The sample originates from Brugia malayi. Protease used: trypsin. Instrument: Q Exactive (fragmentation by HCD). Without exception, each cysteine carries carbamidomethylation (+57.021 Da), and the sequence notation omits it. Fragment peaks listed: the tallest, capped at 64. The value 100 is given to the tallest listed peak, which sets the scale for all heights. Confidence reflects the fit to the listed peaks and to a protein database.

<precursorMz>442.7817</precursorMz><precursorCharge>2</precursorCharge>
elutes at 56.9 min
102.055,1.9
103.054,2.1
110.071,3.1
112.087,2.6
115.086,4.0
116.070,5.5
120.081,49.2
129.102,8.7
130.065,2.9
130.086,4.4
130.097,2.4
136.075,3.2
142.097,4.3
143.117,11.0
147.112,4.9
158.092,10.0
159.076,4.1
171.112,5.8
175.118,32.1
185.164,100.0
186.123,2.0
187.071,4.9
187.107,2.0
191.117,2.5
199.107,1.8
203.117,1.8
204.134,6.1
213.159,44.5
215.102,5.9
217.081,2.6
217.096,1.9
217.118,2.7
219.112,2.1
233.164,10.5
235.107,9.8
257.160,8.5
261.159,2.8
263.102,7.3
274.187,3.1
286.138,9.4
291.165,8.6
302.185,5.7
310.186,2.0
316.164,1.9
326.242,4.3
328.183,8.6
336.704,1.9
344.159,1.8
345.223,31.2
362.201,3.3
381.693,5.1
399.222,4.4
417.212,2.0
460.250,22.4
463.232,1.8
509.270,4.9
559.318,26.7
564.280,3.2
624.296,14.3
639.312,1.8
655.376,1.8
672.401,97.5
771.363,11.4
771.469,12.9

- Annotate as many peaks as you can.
  y1 = 175.118, y2 = 274.187, y3 = 345.223, y4 = 460.250, y5 = 559.318, y6 = 672.401, y6^2+ = 336.704, y7 = 771.469, b2 = 213.159, b3 = 326.242, y1-NH3 = 158.092, y2-NH3 = 257.160, y6-NH3 = 655.376, a2 = 185.164, int AV-CO = 143.117, int DA-CO = 159.076, int AV = 171.112, int DA = 187.071, int VD-CO = 187.107, int VD = 215.102, int VDA = 286.138, int LVD = 328.183, int LVDA = 399.222, immonium R-NH3 = 112.087

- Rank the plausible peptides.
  {"IVLVDAVR": 0.99}

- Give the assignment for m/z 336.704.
  m/z 336.704 is labelled y6^2+, which refers to the last 6 residues (LVDAVR), charge 2+.

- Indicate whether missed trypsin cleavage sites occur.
  There are none.

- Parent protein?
  acetyl-CoA C-acyltransferase (Bm1745, A0A0H5SPD2), residues 96 to 103.